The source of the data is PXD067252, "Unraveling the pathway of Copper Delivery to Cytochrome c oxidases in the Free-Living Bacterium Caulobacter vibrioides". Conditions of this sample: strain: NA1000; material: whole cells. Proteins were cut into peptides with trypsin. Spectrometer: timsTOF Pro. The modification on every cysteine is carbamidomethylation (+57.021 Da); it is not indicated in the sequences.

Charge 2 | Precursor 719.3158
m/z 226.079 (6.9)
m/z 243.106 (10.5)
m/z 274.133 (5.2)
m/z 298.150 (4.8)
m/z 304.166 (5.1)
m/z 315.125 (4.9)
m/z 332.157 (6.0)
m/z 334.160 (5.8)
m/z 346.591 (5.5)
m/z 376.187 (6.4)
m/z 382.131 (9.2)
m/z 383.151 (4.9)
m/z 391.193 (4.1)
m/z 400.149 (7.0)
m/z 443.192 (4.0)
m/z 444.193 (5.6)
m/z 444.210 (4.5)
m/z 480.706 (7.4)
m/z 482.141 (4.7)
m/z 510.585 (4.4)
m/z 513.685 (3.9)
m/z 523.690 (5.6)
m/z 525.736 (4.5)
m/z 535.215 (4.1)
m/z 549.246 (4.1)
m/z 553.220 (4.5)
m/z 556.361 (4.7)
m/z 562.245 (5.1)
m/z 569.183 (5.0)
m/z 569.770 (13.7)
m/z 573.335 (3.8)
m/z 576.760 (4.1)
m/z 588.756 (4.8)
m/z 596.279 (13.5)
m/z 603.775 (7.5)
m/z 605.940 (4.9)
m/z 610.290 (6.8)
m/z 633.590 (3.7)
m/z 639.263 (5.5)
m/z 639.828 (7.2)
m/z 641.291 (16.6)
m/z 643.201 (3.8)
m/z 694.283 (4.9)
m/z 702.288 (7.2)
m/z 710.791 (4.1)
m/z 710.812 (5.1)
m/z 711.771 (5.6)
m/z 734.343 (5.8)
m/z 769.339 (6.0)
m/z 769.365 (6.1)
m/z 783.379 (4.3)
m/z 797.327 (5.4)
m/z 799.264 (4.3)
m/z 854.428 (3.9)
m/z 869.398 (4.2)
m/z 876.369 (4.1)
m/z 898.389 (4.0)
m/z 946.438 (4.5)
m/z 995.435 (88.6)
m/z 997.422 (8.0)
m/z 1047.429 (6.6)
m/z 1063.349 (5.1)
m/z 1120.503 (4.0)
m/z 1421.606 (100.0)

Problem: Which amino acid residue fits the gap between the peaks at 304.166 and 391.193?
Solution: Difference 87.027, in line with serine (S) (residue mass 87.032).

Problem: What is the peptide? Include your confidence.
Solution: AENQPEQSYSER
Match probability: 99%

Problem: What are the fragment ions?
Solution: y(2) +ER = 304.166; y(3) +S = 391.193; y(5) +SY = 641.291; y(6) +Q = 769.339; y(7) +E = 898.389; y(8) +P = 995.435; y(9)++ +Q = 562.245; b(3) +AEN = 315.125; b(4) +Q = 443.192; b(7) +PEQ = 797.327; b(9) +SY = 1047.429; p-NH3++ = 710.812